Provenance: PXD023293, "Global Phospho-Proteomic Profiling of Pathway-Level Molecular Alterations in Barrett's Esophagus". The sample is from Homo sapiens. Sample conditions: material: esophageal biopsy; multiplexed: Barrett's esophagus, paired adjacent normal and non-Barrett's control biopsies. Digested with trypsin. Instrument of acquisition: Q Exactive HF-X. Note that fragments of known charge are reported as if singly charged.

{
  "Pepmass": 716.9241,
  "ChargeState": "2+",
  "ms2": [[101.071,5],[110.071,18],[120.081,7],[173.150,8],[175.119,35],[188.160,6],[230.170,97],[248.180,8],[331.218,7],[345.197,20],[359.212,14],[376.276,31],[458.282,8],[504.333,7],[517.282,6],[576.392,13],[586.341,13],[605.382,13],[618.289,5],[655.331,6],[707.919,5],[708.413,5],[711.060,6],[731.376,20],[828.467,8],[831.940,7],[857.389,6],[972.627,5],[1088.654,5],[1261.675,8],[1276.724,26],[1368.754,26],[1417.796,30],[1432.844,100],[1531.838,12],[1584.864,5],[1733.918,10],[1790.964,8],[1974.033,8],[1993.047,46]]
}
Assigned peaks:
| m/z | ion |
|---|---|
| 376.276 | y1 +K[TMT6plex] |
| 504.333 | y2 +Q |
| 605.382 | y3 +T |
| 1088.654 | y7 |
| 345.197 | b1 +[TMT6plex]-D |
| 458.282 | b2 +L |
| 586.341 | b3 +Q |
| 828.467 | b5 +EI |
| 707.919 | prec-H2O++ |
| 708.413 | prec-NH3++ |
| 1432.844 | prec |
| 101.071 | imm. Q |
| 230.170 | whole tag |
Putative peptide: [TMT6plex]-DLQEITQK[TMT6plex] [0.99]
Precursor mass error: -0.2 ppm | Explained intensity: 47% | Bond coverage: 6 of 7 | Protein: Protein DOP1B (DOP1B, Q9Y3R5) | Species: Homo sapiens | Stretches of unproven order: E4-I5